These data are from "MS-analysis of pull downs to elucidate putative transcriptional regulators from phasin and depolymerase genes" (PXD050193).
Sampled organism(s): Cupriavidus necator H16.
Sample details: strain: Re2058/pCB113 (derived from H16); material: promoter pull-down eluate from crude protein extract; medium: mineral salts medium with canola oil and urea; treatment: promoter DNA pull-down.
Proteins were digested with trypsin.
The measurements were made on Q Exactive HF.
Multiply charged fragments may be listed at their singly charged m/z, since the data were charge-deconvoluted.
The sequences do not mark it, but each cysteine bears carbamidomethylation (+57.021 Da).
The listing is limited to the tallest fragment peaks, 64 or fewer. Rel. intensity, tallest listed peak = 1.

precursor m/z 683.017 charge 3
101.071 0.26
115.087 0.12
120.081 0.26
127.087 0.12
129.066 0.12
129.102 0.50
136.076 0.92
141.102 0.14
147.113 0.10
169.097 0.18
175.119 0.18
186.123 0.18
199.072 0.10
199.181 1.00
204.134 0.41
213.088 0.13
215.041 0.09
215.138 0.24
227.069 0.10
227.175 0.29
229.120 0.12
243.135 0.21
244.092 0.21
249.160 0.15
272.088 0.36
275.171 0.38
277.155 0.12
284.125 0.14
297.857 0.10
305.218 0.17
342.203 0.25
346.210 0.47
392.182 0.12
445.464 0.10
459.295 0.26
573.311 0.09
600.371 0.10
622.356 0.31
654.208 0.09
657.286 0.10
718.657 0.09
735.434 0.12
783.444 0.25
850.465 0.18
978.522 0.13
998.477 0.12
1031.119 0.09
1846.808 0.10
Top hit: LIDPASNTDAAQDLYIAAGK
Est. probability: 99%
Molecular formula: C89H143N23O32 | Calculated mass: 2046.0269 Da | Backbone bonds with an ion: 12 of 19 | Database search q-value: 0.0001 | Precursor neutral mass: 2046.029 Da
Fragment ions:
101.07  immonium Q
129.07  int AG
129.10  y1-H2O
136.08  immonium Y
141.10  int PA-CO
147.11  y1
169.10  int PA
186.12  y2-H2O
199.18  a2
204.13  y2
213.09  int DP
227.18  b2
229.12  int ID
244.09  int QD
249.16  int LY-CO
275.17  y3
277.16  int LY
284.13  int DPA
342.20  b3
346.21  y4
392.18  int DLY
459.30  y5
622.36  y6
735.43  y7
850.47  y8
978.52  y9
998.48  b10